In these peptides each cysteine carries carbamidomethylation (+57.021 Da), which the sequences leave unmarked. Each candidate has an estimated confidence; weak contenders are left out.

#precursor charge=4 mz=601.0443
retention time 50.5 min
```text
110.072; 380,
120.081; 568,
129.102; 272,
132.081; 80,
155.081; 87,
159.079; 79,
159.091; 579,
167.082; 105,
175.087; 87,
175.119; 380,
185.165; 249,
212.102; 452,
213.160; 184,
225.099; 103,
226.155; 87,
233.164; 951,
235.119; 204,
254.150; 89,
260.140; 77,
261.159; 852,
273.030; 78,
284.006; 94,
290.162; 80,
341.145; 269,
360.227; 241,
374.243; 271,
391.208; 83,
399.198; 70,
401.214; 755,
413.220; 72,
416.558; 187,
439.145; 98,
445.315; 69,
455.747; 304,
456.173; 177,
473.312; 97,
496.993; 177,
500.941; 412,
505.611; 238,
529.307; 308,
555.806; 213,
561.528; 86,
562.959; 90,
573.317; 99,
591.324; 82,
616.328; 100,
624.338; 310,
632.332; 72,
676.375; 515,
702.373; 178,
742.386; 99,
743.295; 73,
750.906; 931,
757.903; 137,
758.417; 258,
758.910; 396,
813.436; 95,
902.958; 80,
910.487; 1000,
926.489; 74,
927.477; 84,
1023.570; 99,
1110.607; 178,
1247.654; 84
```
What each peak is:
| m/z | ion |
|---|---|
| 910.487 | y7 |
| 750.906 | y13^2 |
| 401.214 | y3 |
| 159.091 | immonium W |
| 120.081 | immonium F |
| 676.375 | y5 |
| 212.102 | internal PN |
| 500.941 | y13^3 |
| 110.072 | immonium H |
| 175.119 | y1 |
| 624.338 | y10^2 |
| 529.307 | y4 |
| 455.747 | y7^2 |
| 341.145 | internal PNE |
| 555.806 | y9^2 |
| 235.119 | internal PH |
| 416.558 | y10^3 |
| 1110.607 | y9 |
| 702.373 | y12^2 |
| 456.173 | internal PNED |
| 225.099 | internal HS |
| 1023.570 | y8 |
| 742.386 | y13-17^2 |
| 813.436 | y6 |
| 562.959 | y14^3 |
| 254.150 | internal PGV |
| 155.081 | internal PG |
| 226.155 | internal KP |
| 561.528 | y19^4 |
| 1247.654 | y10 |
| 391.208 | internal PGVH |
| 591.324 | internal PGVHSL |
| 159.079 | b2 |
| 743.295 | internal PNEDTW |
Best match: GTPNEDTWPGVHSLPHFKPER (very high, 99%)
Mods: none; Formula: C108H157N31O32; Monoisotopic mass: 2400.1611 Da; Precursor mass error: -5.4 ppm; Share of listed intensity explained: 62%; Bonds covered: 13 of 20; Protein: Cyclin-dependent kinase 14 (CDK14, O94921); Position in protein: 350-370; Taxon: Homo sapiens; Observed mass: 2400.148 Da; Stretches of unproven order: G1-T2, P3-T7, G10-V11, P19-E20

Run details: Sample from Homo sapiens. Fragmented by HCD.